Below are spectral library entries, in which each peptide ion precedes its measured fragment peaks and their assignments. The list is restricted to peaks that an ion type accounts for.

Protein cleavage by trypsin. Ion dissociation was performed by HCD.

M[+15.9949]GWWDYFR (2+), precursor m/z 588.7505
peak 120.081 84 = immonium F
peak 136.076 45 = immonium Y
peak 159.091 59 = immonium W
peak 175.119 31 = y1
peak 177.068 7 = a2
peak 205.063 12 = b2
peak 322.187 11 = y2
peak 327.142 15 = b3-CH4SO
peak 391.141 30 = b3
peak 485.251 45 = y3
peak 556.749 5 = parent-CH4SO++
peak 600.278 40 = y4
peak 786.355 100 = y5
peak 972.428 21 = y6
peak 1029.456 23 = y7
Confidence: 0.99

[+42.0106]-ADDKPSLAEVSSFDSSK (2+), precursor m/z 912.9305
peak 129.102 77 = y1-H2O
peak 147.113 8 = y1
peak 229.082 5 = b2
peak 231.061 5 = internal-DD
peak 234.144 5 = y2
peak 244.129 14 = internal-DK
peak 321.176 10 = y3
peak 359.158 5 = internal-DDK
peak 436.197 8 = y4
peak 454.192 5 = b4-H2O
peak 583.270 5 = y5
peak 670.305 8 = y6
peak 741.379 16 = y14++
peak 757.337 17 = y7
peak 798.892 11 = y15++
peak 856.406 14 = y8
peak 903.928 9 = parent-H2O++
peak 985.449 12 = y9
peak 1056.483 18 = y10
peak 1068.513 5 = b10
peak 1169.563 7 = y11
peak 1256.599 9 = y12
peak 1335.636 8 = y13-H2O
peak 1353.653 100 = y13
Confidence: 0.99

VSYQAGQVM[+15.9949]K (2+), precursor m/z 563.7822
peak 129.103 5 = y1-H2O
peak 130.087 3 = y1-NH3
peak 136.076 100 = immonium Y
peak 147.113 11 = y1
peak 159.113 18 = a2
peak 186.087 5 = internal-GQ
peak 187.107 15 = b2
peak 223.108 24 = internal-SY-CO
peak 230.151 4 = y2-CH4SO
peak 251.103 4 = internal-SY
peak 257.124 4 = internal-QAG
peak 292.129 27 = internal-YQ
peak 294.149 21 = y2
peak 332.162 11 = b3-H2O
peak 379.161 4 = internal-SYQ
peak 393.217 13 = y3
peak 450.200 4 = internal-SYQA
peak 514.299 14 = y5-CH4SO
peak 578.297 35 = y5
peak 585.338 33 = y6-CH4SO
peak 649.336 67 = y6
peak 713.394 11 = y7-CH4SO
peak 760.362 30 = y7-NH3
peak 777.392 15 = y7
peak 876.452 13 = y8-CH4SO
peak 940.454 17 = y8
peak 963.485 13 = y9-CH4SO
peak 1027.488 19 = y9
Confidence: 0.99

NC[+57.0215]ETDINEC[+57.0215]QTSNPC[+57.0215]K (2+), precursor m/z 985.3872
peak 147.112 7 = y1
peak 258.054 9 = b2-NH3
peak 258.092 16 = internal-PC[+57.0215]
peak 275.080 80 = b2
peak 290.080 7 = internal-C[+57.0215]E
peak 307.142 16 = y2
peak 404.124 45 = b3
peak 404.195 100 = y3
peak 488.148 8 = b4-NH3
peak 505.172 8 = b4
peak 506.154 9 = internal-C[+57.0215]ETD
peak 518.240 28 = y4
peak 602.189 18 = b5-H2O
peak 605.266 30 = y5
peak 620.198 24 = b5
peak 706.322 32 = y6
peak 976.381 6 = b8
peak 994.408 38 = y8
peak 1123.446 33 = y9
peak 1220.459 9 = y10-NH3
peak 1237.491 85 = y10
peak 1350.566 23 = y11
peak 1465.589 26 = y12
peak 1566.674 26 = y13
peak 1695.681 9 = y14
Confidence: 0.99

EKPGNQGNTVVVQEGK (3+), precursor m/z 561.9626
peak 129.102 96 = y1-H2O
peak 130.087 6 = y1-NH3
peak 147.113 20 = y1
peak 155.082 5 = internal-PG
peak 171.149 19 = internal-VV-CO
peak 173.128 15 = internal-TV-CO
peak 187.108 5 = y2-NH3
peak 199.144 13 = internal-VV
peak 201.123 20 = internal-TV
peak 204.134 16 = y2
peak 228.135 5 = internal-VQ
peak 240.134 59 = b2-H2O
peak 269.125 6 = internal-PGN
peak 315.166 13 = y3-H2O
peak 333.177 17 = y3
peak 443.225 11 = y4-H2O
peak 444.211 15 = y4-NH3
peak 454.715 12 = b9-H2O++
peak 461.237 22 = y4
peak 560.304 50 = y5
peak 568.249 9 = internal-PGNQGN
peak 659.373 100 = y6
peak 704.861 10 = y14-H2O++
peak 705.356 13 = y14-NH3++
peak 713.868 11 = y14++
peak 758.447 17 = y7
peak 807.375 9 = b8-H2O
peak 859.489 11 = y8
peak 926.426 10 = b9
Confidence: 0.99